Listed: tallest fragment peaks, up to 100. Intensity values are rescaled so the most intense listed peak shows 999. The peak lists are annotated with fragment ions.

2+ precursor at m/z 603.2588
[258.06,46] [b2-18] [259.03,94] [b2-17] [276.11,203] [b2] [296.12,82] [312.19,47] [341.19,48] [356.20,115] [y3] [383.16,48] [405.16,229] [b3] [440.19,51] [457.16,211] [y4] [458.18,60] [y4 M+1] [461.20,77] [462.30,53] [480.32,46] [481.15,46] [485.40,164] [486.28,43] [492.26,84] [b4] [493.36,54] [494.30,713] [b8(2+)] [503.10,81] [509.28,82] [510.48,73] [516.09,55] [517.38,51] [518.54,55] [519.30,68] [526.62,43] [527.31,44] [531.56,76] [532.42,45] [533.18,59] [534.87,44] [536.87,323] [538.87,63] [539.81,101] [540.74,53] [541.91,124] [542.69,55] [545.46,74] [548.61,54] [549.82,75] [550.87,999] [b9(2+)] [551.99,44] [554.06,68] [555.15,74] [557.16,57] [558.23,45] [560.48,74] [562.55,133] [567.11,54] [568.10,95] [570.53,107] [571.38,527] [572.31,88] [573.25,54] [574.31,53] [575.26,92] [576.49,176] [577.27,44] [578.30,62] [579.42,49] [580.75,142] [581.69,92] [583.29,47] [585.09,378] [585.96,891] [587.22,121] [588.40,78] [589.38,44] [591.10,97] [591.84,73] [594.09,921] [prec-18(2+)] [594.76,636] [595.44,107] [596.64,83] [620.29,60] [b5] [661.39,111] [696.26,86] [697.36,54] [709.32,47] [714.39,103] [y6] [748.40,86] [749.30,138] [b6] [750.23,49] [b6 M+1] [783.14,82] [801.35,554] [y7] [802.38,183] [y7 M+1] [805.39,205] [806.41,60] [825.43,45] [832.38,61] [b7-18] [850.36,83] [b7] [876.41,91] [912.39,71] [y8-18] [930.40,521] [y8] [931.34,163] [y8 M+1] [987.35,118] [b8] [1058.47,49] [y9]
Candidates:
* M[Oxidation]QESQETHIS 0.99
Formula: C47H76N14O21S
Observed mass: 1204.503 Da
Cleavage: one end was not made by the enzyme
Residues the ladder does not order: none

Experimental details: Sample details: run type: standard; material: synthetic tryptic peptide pool. Acquired on Orbitrap Fusion ETD with CID. Low-resolution MS/MS; allow 0.5 m/z on fragment masses. The sample consists of synthetic peptides.